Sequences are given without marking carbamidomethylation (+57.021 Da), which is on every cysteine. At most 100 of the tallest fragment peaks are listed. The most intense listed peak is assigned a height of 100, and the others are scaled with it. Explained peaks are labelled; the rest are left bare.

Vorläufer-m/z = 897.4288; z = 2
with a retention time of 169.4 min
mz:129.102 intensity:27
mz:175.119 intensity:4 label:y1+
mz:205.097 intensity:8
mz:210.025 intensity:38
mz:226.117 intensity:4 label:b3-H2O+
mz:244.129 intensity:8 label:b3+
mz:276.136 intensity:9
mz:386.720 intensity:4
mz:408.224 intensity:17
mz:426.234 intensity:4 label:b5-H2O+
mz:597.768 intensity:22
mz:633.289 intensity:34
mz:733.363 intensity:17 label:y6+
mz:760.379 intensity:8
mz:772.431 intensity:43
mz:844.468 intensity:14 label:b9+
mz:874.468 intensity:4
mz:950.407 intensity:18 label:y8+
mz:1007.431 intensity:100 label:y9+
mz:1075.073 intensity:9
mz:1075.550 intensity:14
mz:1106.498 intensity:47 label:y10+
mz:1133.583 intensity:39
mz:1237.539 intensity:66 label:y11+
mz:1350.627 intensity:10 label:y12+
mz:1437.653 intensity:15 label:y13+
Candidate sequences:
1. AATLSIMVGGCPNAFER, 90%
Mods: only the fixed ones; Precursor error: -9.5 ppm; Share of listed intensity explained: 53%; Protein: Tartronate semialdehyde reductase (glxR, Q88F01); Residues: 130-146; Order not fixed by the main ion series: A1-T3, G10-C11, P12-E16

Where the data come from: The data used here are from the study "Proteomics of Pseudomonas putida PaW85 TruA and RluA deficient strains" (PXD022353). The sample derives from Pseudomonas putida KT2440. Sample conditions: strain: PaW85 (KT2440 isogenic); material: whole cells; genotype: truA deletion; medium: M9 glucose + casamino acids; time: mid-log phase. The protease here was trypsin. Acquisition was done on LTQ Orbitrap XL.